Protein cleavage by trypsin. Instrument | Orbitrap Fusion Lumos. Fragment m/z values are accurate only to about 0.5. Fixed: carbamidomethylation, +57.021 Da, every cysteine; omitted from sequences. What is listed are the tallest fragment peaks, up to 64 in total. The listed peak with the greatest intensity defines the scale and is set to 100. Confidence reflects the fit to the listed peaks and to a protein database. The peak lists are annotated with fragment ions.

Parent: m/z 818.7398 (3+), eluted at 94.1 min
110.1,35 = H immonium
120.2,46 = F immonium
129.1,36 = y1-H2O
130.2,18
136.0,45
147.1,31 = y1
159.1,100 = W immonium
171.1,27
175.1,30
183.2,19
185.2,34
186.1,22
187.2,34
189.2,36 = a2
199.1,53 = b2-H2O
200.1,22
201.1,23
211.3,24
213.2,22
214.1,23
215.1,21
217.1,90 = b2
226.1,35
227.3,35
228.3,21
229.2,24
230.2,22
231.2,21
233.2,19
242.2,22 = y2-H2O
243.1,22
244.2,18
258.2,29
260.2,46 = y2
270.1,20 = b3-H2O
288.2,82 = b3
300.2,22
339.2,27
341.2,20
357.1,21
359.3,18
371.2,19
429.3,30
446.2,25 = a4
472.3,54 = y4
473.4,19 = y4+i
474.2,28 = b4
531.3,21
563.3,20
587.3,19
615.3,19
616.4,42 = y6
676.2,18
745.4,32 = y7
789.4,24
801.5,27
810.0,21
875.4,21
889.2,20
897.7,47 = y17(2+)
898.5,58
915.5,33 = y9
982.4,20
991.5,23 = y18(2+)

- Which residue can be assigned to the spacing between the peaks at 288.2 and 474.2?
  For a gap of 186.0, the match is tryptophan (W), with residue mass 186.1.

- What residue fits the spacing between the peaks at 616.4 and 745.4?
  Gap of 129.0 observed, consistent with residue mass 129.0 for glutamate (E).

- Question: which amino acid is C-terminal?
  Lysine, symbol K.

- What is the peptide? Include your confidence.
  SEAWWPQLHSFAVGLEGSPDLK - almost certain

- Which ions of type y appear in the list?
  y1, y2, y4, y6, y7, y9, y17 and y18.

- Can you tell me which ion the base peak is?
  It is W immonium at m/z 159.1: the immonium ion of tryptophan.